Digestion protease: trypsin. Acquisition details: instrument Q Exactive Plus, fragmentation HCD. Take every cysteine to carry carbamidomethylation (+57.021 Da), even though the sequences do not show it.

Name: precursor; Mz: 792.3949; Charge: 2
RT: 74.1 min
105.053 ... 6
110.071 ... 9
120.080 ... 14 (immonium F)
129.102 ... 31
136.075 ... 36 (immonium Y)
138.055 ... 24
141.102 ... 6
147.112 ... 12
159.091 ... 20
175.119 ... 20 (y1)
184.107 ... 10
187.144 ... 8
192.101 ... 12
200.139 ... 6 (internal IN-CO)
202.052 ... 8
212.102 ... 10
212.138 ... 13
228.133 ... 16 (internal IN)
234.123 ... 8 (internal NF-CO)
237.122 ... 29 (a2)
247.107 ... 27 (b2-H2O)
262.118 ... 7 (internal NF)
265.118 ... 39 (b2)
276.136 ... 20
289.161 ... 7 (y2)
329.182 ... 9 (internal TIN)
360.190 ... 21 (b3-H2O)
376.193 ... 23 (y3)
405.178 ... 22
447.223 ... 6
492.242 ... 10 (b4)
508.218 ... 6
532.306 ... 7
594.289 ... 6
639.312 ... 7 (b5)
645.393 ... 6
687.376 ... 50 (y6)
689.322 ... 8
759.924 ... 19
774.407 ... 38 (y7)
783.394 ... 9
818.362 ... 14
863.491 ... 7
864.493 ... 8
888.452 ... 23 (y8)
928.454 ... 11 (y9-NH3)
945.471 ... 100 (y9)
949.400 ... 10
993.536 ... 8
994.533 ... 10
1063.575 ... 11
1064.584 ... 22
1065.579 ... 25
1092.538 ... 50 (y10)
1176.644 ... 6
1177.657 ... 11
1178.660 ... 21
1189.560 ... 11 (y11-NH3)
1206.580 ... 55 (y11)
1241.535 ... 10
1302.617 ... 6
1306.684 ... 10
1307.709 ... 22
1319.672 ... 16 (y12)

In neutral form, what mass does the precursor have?
The m/z less the proton mass (1.00728), all multiplied by 2, is 1582.775 Da.

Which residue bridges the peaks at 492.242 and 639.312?
A residue mass of 147.068, that of phenylalanine (F), matches the observed gap of 147.070.

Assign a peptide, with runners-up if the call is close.
1. YTINFGNSPTLSNR	very strong
Probably mixed in: M[Oxidation]KEIAEAFLGNTIK, 2+, precursor 790.92. Ions: y1 (147.112), b2 (276.136), b3 (405.178), y5 (532.306), y6 (645.393), y8 (863.491), y10 (1063.575)